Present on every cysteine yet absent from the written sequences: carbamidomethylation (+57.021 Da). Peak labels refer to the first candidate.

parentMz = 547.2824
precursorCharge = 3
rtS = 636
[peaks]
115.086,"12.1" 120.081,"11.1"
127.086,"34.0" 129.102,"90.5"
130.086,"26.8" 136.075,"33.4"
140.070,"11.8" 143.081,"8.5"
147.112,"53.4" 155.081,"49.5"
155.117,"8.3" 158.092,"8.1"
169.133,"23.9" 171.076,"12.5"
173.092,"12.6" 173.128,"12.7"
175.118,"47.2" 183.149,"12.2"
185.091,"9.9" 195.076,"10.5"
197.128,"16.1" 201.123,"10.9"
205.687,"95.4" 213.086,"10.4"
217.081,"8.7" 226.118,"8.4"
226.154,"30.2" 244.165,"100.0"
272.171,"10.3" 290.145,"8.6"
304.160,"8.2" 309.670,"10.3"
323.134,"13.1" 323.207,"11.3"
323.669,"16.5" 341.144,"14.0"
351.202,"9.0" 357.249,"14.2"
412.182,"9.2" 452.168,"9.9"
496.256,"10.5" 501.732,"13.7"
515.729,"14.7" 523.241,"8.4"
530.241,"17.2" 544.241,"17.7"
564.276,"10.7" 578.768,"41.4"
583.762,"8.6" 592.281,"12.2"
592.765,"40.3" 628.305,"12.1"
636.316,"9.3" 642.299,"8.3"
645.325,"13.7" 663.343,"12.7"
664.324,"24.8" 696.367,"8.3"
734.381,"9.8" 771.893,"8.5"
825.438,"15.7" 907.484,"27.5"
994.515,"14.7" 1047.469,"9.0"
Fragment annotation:
- a2, 127.09
- y1-18, 129.10
- y1-17, 130.09
- y1, 147.11
- b2, 155.08
- y2-18, 226.15
- y2, 244.17
- a4, 323.21
- b7^2, 323.67
- b4, 351.20
- y3, 357.25
- int PCGH, 452.17
- b12-18^2, 583.76
- b12^2, 592.77
- y12-18^2, 636.32
- b13^2, 642.30
- y12^2, 645.33
- int PCGHVL, 664.32
- y14-18^2, 734.38
- y15^2, 771.89
- y8, 907.48
- y9, 994.52
- b11, 1047.47
Candidate peptides:
1) PGPVSAHSPCGHVLPK (99%)
Theoretical neutral mass: 1638.8300 Da
Share of listed intensity explained: 49%
Protein match: Laminin subunit beta-2 (Lamb2, Q61292)
Location: 648-663
Protein's organism: Mus musculus

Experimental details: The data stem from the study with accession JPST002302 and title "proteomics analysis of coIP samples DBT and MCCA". Species: Mus musculus. Sample details: genotype: wild type; treatment: anti-MCCA antibody pull-down. Enzyme used for proteolysis: trypsin. Setup: Q Exactive, HCD.